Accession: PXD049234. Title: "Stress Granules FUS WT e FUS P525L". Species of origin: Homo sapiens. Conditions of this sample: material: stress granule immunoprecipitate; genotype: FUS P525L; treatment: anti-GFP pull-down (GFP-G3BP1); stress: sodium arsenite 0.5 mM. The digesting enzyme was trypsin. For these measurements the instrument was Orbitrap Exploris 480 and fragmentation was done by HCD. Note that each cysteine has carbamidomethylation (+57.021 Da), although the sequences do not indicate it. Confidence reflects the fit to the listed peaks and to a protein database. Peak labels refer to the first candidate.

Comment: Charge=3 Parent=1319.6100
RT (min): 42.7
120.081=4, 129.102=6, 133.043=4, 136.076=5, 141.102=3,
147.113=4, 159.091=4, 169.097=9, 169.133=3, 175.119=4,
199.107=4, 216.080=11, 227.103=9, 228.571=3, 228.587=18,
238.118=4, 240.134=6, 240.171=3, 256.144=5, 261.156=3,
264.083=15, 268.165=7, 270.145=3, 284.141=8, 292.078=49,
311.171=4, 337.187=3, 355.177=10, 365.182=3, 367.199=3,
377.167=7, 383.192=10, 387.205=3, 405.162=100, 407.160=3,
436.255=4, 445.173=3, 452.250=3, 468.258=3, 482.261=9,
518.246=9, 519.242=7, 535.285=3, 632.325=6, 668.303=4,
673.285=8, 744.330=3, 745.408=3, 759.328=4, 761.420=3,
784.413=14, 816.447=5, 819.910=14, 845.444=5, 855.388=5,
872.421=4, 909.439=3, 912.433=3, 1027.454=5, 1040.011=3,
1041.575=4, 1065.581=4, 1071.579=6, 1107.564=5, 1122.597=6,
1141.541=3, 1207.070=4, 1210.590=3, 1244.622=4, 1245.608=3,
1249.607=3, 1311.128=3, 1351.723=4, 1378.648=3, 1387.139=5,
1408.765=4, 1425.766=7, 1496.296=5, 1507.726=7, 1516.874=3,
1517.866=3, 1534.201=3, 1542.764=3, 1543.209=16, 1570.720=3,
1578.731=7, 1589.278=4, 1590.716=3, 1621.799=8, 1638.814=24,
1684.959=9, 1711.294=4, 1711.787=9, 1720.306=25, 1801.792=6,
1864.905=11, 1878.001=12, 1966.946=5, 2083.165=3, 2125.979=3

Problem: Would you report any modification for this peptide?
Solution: None to report.

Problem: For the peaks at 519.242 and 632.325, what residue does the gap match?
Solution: A difference of 113.083 is observed; it matches leucine or isoleucine (L/I), residue mass 113.084.

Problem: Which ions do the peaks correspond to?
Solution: 147.11 y1 +K | 261.16 y2 +N | 519.24 y4 +EE | 632.33 y5 +L | 745.41 y6 +I | 816.45 y7 +A | 1107.56 y9 +YQ | 1244.62 y10 +H | 1638.81 y14 | 819.91 y14^2 | 1864.91 y16 +PE | 2125.98 y18 +CT | 1207.07 y21^2 +LSS | 1543.21 y27^2 | 1578.73 y28^2 +A | 1720.31 y30^2 +PW | 292.08 b2 +CM | 405.16 b3 +L | 518.25 b4 +L | 872.42 b7 +PWA | 129.10 y1-18 | 1621.80 y14-17 | 1534.20 y27-18^2 | 1711.79 y30-17^2 | 1711.29 b30-17^2 | 133.04 a1 | 264.08 a2 | 377.17 a3 | 141.10 int(AP-28) | 169.10 int(AP) | 199.11 int(PT) | 227.10 int(PE) | 256.14 int(PW-28) | 270.15 int(APT) | 284.14 int(PW) | 355.18 int(PWA) | 445.17 int(PTDM) | 468.26 int(LPWA) | 668.30 int(PWAPTD) | 673.29 int(PTDMLD) | 136.08 imm(Y) | 159.09 imm(W)

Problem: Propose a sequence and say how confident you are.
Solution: CMLLPWAPTDMLDLSSCTPEPPAEHYQAILEENK
ID confidence: 0.99
Not ruled out: -

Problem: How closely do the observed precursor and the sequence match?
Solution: -1.5 ppm, based on a calculated m/z of 1319.6120.